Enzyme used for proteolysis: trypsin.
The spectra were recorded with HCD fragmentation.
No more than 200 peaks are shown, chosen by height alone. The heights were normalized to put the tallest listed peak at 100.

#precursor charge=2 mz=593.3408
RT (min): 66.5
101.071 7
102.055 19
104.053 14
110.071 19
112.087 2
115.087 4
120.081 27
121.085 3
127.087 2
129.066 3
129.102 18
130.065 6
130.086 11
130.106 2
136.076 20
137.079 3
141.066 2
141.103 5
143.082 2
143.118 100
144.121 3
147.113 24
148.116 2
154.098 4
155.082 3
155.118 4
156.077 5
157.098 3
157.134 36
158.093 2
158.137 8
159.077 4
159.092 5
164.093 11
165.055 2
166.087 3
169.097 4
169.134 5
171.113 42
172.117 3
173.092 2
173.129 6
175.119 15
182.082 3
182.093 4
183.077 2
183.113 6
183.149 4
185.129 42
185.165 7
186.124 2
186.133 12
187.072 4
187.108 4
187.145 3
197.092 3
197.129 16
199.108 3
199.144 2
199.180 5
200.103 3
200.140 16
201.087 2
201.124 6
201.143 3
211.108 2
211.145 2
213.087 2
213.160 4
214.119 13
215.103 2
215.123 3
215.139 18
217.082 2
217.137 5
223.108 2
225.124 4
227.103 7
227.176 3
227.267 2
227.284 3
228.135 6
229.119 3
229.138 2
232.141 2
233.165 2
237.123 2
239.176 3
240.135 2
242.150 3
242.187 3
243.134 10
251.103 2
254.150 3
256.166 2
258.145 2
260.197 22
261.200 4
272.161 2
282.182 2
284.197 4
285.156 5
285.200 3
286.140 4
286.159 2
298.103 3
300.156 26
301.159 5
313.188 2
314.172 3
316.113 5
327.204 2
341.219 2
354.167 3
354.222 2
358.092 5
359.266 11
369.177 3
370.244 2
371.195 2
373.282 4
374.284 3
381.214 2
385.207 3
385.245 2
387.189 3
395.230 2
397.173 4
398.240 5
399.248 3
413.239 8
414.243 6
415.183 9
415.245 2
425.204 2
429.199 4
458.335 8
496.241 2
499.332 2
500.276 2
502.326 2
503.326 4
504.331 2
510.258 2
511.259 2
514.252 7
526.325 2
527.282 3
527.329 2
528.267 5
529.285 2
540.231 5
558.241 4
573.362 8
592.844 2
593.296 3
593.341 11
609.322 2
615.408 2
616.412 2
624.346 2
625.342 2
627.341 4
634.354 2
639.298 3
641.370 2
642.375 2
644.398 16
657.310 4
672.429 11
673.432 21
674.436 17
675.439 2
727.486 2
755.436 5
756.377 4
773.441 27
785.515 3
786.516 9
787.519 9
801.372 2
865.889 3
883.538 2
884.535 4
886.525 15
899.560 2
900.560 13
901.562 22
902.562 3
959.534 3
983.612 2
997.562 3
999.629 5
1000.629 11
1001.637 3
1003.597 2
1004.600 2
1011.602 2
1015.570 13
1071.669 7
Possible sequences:
- GIEIEADVVLK [99%]
Modifications: none; Elemental formula: C53H92N12O18; Theoretical neutral mass: 1184.6653 Da; Error: +1.5 ppm; Intensity explained: 35%; Backbone bonds with an ion: 9 of 10; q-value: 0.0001
Ions assigned:
- Imm-E, 102.055
- y1-H2O, 129.102
- y1-NH3, 130.086
- y1-H2O 13C, 130.106
- a2, 143.118
- a2 13C, 144.121
- y1, 147.113
- y1 13C, 148.116
- b2, 171.113
- b2 13C, 172.117
- y2-H2O, 242.187
- y2, 260.197
- y2 13C, 261.200
- a3, 272.161
- internal ADV, 286.140
- internal EAD-H2O, 298.103
- b3, 300.156
- b3 13C, 301.159
- internal IEA, 314.172
- internal EAD, 316.113
- y3, 359.266
- internal ADVV, 385.207
- a4, 385.245
- b4-H2O, 395.230
- b4, 413.239
- internal EADV, 415.183
- internal IEAD, 429.199
- y4, 458.335
- y5, 573.362
- parent 2+, 593.341
- y6, 644.398
- y7-H2O, 755.436
- y7, 773.441
- y8, 886.525
- y9-H2O, 997.562
- y9, 1015.570